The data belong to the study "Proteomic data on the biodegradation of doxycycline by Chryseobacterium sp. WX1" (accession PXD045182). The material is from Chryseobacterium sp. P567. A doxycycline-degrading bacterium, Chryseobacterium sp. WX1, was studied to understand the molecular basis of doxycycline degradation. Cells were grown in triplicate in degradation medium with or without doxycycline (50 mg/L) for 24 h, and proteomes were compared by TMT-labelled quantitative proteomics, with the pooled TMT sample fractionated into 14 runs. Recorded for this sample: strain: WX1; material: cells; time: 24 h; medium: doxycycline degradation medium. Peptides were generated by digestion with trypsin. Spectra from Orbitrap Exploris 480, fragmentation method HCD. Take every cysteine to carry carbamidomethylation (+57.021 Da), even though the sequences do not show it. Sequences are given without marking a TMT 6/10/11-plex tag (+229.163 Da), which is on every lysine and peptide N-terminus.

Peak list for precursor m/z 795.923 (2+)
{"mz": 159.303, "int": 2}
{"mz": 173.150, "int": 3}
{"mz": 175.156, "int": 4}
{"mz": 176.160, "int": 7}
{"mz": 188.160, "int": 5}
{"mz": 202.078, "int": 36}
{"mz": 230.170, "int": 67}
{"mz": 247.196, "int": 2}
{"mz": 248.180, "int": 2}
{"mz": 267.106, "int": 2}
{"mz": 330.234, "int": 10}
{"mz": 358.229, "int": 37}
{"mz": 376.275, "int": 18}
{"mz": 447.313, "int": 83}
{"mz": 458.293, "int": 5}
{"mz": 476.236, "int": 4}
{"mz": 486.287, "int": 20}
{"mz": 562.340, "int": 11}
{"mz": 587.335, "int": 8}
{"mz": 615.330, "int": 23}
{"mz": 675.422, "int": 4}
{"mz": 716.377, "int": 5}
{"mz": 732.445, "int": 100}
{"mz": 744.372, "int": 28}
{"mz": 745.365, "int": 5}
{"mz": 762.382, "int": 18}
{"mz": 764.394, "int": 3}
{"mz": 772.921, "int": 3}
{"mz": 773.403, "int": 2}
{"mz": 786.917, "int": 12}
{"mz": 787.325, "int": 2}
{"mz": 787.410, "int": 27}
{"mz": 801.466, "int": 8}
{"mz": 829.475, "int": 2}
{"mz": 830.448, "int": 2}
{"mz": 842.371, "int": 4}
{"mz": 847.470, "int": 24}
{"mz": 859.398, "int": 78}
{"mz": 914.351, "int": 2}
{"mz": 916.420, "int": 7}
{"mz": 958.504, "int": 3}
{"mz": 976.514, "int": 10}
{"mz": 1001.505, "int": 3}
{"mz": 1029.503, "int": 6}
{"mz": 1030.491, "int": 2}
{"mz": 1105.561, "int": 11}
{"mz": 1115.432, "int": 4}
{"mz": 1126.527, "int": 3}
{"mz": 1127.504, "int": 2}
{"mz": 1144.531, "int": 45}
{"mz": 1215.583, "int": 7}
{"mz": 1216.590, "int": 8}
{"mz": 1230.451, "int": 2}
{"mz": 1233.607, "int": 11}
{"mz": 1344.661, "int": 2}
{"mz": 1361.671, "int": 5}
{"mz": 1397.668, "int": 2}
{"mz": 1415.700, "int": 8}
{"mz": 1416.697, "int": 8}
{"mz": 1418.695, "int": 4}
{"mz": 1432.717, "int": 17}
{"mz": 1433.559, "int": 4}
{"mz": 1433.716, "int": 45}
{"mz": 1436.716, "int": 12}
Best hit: QQEEN(+0.98)GLDAK [99%]
Calculated monoisotopic mass: 1589.8303 Da | Matched intensity: 74% | Backbone bonds with an ion: 9 of 9 | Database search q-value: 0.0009 | Residues the ladder does not order: none
Peak identities: intact tag at 230.17; a1 at 330.23; b1 at 358.23; y1 at 376.28; y2 at 447.31; a2 at 458.29; b2 at 486.29; y3 at 562.34; a3 at 587.34; b3 at 615.33; y4 at 675.42; a4 at 716.38; y5 at 732.45; b4 at 744.37; precursor-H2O++ at 786.92; precursor-NH3++ at 787.41; y6-NH3 at 830.45; b5-NH3 at 842.37; y6 at 847.47; b5 at 859.40; b6 at 916.42; y7-H2O at 958.50; y7 at 976.51; a7 at 1001.51; b7 at 1029.50; y8 at 1105.56; b8-H2O at 1126.53; b8-NH3 at 1127.50; b8 at 1144.53; y9-NH3 at 1216.59; y9 at 1233.61